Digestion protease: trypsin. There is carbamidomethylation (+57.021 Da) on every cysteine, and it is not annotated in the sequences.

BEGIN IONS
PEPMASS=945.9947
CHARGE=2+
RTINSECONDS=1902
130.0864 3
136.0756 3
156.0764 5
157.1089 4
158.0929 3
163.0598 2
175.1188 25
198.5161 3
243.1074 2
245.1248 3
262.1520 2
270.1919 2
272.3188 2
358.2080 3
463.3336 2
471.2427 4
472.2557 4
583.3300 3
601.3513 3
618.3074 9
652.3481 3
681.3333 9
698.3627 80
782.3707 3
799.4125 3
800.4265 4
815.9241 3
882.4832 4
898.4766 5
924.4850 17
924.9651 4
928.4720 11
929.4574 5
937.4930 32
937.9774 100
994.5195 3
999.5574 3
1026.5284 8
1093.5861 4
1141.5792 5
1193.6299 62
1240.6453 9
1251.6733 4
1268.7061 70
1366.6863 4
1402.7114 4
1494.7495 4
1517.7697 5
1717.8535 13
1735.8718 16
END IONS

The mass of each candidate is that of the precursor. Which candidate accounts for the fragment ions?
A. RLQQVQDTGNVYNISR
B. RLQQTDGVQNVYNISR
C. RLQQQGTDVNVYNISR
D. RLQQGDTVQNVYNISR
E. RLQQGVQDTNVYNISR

Candidate D, RLQQGDTVQNVYNISR.

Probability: 0.99
Ion assignments: 698.3627 [b6]; 1193.6299 [y10]; 937.4930 [precursor-NH3++]; 175.1188 [y1]; 1717.8535 [y15-NH3]; 681.3333 [b6-NH3]; 1026.5284 [b9]; 898.4766 [b8]; 157.1089 [y1-H2O]; 472.2557 [y4-NH3]; 1402.7114 [b12]; 782.3707 [b7-NH3]; 158.0929 [y1-NH3]; 136.0756 [Imm-Y]; 358.2080 [y3-NH3]; 652.3481 [y5]; 245.1248 [y2-NH3]; 799.4125 [b7]; 583.3300 [b5]; 270.1919 [b2]; 262.1520 [y2]; 243.1074 [int QN]